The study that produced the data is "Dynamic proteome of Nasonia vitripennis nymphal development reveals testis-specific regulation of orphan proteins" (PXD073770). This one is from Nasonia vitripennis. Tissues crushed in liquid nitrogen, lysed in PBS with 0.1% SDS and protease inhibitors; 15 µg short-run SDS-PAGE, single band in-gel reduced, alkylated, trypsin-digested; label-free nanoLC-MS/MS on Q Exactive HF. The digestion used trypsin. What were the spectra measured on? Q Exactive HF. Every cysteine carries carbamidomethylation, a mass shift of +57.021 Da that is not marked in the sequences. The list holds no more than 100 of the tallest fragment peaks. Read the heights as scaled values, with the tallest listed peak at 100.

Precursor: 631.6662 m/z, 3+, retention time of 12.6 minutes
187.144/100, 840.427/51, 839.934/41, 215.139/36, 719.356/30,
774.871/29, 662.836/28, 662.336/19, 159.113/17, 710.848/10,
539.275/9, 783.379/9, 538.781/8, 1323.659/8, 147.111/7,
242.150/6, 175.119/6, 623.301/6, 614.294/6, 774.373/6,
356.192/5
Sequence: TIIQNPNDAQKKEHEK (0.90)
Mods: none
Calculated monoisotopic mass: 1891.9752 Da
Mass error: +0.8 ppm
Bonds covered: 5 of 15
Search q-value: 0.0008
Measured neutral mass: 1891.977 Da
Stretches of unproven order: T1-I2, P6-E15
Assigned peaks: 147.111 = y1, 187.144 = a2, 215.139 = b2, 242.150 = internal IQ, 356.192 = internal IQN, 662.336 = y11 2+, 662.836 = y11 2+ isotope, 710.848 = y12-NH3 2+, 719.356 = y12 2+, 774.373 = y13-H2O 2+, 774.871 = y13-NH3 2+, 783.379 = y13 2+, 839.934 = y14 2+, 1323.659 = y11